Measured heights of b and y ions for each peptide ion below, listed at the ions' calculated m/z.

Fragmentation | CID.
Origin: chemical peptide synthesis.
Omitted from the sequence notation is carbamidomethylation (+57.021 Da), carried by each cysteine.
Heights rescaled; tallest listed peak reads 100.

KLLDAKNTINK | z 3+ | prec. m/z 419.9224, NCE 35
261.156=3 = y2, 355.270=1 = b3, 359.216=2 = y6^2+
374.240=3 = y3, 394.735=100 = y7^2+, 452.248=5 = y8^2+
470.297=41 = b4, 475.287=5 = y4, 499.306=3 = b9^2+
508.790=12 = y9^2+, 541.334=3 = b5, 565.332=42 = y10^2+
589.330=17 = y5, 669.429=2 = b6

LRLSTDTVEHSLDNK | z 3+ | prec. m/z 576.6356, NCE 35
261.156=27 = y2, 357.182=6 = y6^2+, 376.183=3 = y3
394.219=3 = b7^2+, 421.704=3 = y7^2+, 443.753=1 = b8^2+
471.238=2 = y8^2+, 489.267=4 = y4, 521.762=19 = y9^2+
620.320=10 = b11^2+, 676.862=4 = b12^2+, 686.383=21 = b6
713.358=11 = y6, 729.857=2 = y13^2+, 734.376=100 = b13^2+
787.431=9 = b7, 791.397=21 = b14^2+, 807.908=2 = y14^2+
842.400=9 = y7, 886.499=9 = b8, 1015.542=13 = b9

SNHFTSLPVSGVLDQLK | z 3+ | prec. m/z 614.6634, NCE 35
260.197=6 = y2, 337.648=2 = b6^2+, 339.141=3 = b3
358.221=8 = y6^2+, 386.732=5 = y7^2+, 388.255=12 = y3
394.190=6 = b7^2+, 430.248=36 = y8^2+, 442.717=23 = b8^2+
479.782=4 = y9^2+, 486.210=8 = b4, 492.251=67 = b9^2+
503.282=96 = y4, 528.308=100 = y10^2+, 535.767=57 = b10^2+
564.278=38 = b11^2+, 584.850=6 = y11^2+, 587.257=7 = b5
670.354=75 = b13^2+, 674.289=4 = b6, 715.435=33 = y6
727.867=10 = b14^2+, 752.424=2 = y14^2+, 772.456=70 = y7
787.373=84 = b7, 791.897=21 = b15^2+, 820.954=4 = y15^2+
848.439=49 = b16^2+, 859.488=65 = y8, 958.557=7 = y9
983.495=18 = b9, 1055.609=9 = y10, 1070.526=3 = b10
1127.548=2 = b11

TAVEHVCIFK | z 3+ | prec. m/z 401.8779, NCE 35
173.092=8 = b2, 333.686=1 = y5^2+, 466.737=6 = y7^2+
516.271=100 = y8^2+, 551.789=11 = y9^2+, 567.296=2 = y4
666.364=1 = y5

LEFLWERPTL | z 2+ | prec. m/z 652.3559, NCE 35
233.150=3 = y2, 243.134=27 = b2, 330.202=27 = y3
390.202=54 = b3, 401.216=7 = y6^2+, 457.758=8 = y7^2+
486.303=59 = y4, 487.758=5 = b7^2+, 503.286=36 = b4
531.293=63 = y8^2+, 536.285=12 = b8^2+, 586.809=86 = b9^2+
595.814=31 = y9^2+, 615.346=71 = y5, 689.366=32 = b5
801.425=100 = y6, 818.408=31 = b6, 914.509=34 = y7
974.509=44 = b7, 1061.578=53 = y8, 1172.610=3 = b9

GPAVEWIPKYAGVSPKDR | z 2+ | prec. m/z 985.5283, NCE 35
454.230=2 = b5, 515.294=2 = y4, 602.326=4 = y5
609.336=4 = y11^2+, 640.309=5 = b6, 753.393=12 = b7
758.416=8 = y7, 823.438=3 = y14^2+, 829.453=7 = y8
872.973=5 = y15^2+, 908.491=2 = y16^2+, 992.516=4 = y9
1120.611=2 = y10, 1141.604=3 = b10, 1212.641=2 = b11
1217.664=100 = y11, 1330.748=11 = y12, 1368.731=2 = b13
1455.763=2 = b14, 1516.827=7 = y13, 1645.870=3 = y14
1795.938=6 = b17

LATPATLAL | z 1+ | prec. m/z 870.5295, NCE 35
383.229=8 = b4, 417.271=1 = y4, 454.266=21 = b5
555.314=18 = b6, 585.361=100 = y6, 668.398=75 = b7
686.408=32 = y7, 739.435=76 = b8, 757.445=3 = y8

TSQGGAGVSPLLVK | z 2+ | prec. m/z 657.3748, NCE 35
246.181=11 = y2, 317.146=3 = b3, 359.265=10 = y3
374.167=7 = b4, 378.255=2 = y7^2+, 431.188=3 = b5
470.795=2 = y10^2+, 472.349=4 = y4, 502.226=16 = b6
559.247=4 = b7, 563.335=69 = y12^2+, 569.402=31 = y5
606.851=7 = y13^2+, 745.348=11 = b9, 755.503=23 = y7
812.524=100 = y8, 883.561=21 = y9, 940.583=27 = y10
955.484=5 = b11, 997.604=50 = y11, 1068.568=15 = b12
1125.663=3 = y12, 1167.637=20 = b13

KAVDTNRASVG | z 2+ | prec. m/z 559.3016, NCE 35
200.139=7 = b2, 258.145=2 = b5^2+, 262.140=1 = y3
299.208=6 = b3, 315.166=2 = b6^2+, 333.177=4 = y4
352.688=1 = y7^2+, 393.217=3 = b7^2+, 414.235=32 = b4
428.735=8 = b8^2+, 459.736=4 = y9^2+, 472.251=32 = b9^2+
489.278=5 = y5, 495.254=4 = y10^2+, 515.282=7 = b5
521.786=100 = b10^2+, 603.321=7 = y6, 629.325=3 = b6
704.369=64 = y7, 785.426=4 = b7, 819.396=41 = y8
856.464=4 = b8, 918.464=56 = y9, 943.496=4 = b9
989.501=65 = y10

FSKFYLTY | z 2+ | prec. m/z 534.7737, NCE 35
182.081=42 = y1, 235.108=9 = b2, 283.129=52 = y2
363.203=7 = b3, 396.213=11 = y3, 444.237=22 = b7^2+
510.271=6 = b4, 559.276=5 = y4, 673.334=18 = b5
706.345=5 = y5, 786.419=67 = b6, 834.440=26 = y6
887.466=100 = b7, 921.472=7 = y7

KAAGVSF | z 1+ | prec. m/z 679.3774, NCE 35
200.139=3 = b2, 253.118=16 = y2, 271.176=20 = b3
328.198=5 = b4, 352.187=3 = y3, 409.208=10 = y4
427.266=100 = b5, 480.245=14 = y5, 514.298=49 = b6
551.282=14 = y6

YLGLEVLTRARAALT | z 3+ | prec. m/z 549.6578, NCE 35
277.155=17 = b2, 334.176=2 = b3, 523.306=3 = b9^2+
536.335=3 = y10^2+, 600.857=8 = y11^2+, 657.399=7 = y12^2+
685.909=100 = y13^2+, 707.912=5 = b13^2+, 742.451=15 = y14^2+
764.454=20 = b14^2+